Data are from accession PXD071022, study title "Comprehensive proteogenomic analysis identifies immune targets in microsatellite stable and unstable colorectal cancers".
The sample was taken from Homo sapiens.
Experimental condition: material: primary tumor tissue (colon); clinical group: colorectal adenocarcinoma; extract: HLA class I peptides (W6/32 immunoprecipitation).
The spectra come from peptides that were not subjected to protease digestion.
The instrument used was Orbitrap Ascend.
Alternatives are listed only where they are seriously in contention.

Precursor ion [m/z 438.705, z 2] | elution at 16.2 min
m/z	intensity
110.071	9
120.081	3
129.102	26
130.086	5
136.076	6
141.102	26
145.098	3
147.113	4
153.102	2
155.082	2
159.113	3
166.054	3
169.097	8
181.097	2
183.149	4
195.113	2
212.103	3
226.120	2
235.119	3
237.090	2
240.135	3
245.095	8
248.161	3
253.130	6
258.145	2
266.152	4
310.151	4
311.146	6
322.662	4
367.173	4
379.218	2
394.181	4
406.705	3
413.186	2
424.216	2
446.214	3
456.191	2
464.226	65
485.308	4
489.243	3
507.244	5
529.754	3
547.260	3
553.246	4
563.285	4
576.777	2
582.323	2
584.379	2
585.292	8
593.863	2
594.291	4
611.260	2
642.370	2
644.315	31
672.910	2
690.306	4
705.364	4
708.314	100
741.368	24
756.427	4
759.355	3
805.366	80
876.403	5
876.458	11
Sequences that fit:
1. APPM(+15.99)PGGPH: 0.99
PTMs: oxidation on M4 | Chemical formula: C38H57N11O11S | Theoretical neutral mass: 875.3960 Da | Backbone bonds with an ion: 7 of 8 | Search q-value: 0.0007 | Protein match: MAPK-interacting and spindle-stabilizing protein-like (MAPK1IP1L, Q8NDC0) | Protein positions: 234-242 | Observed mass: 875.395 Da
Assigned peaks:
- y2+, 253.130
- y3+, 310.151
- y4+, 367.173
- y5+, 464.226
- y6+, 611.260
- y7+, 708.314
- y8+, 805.366
- b2+, 169.097
- b3+, 266.152
- b4+, 413.186
- y2-H2O+, 235.119
- y6-CH4SO+, 547.260
- y7-CH4SO+, 644.315
- y8-CH4SO+, 741.368
- a2+, 141.102
- parent-CH4SO++, 406.705
- parent+, 876.403
- internal PG, 155.082
- internal PP, 195.113
- internal PGG, 212.103
- internal PM(+15.99), 245.095
- internal PM(+15.99)PGG, 456.191
- internal PPM(+15.99)PGG, 553.246
- imm(H), 110.071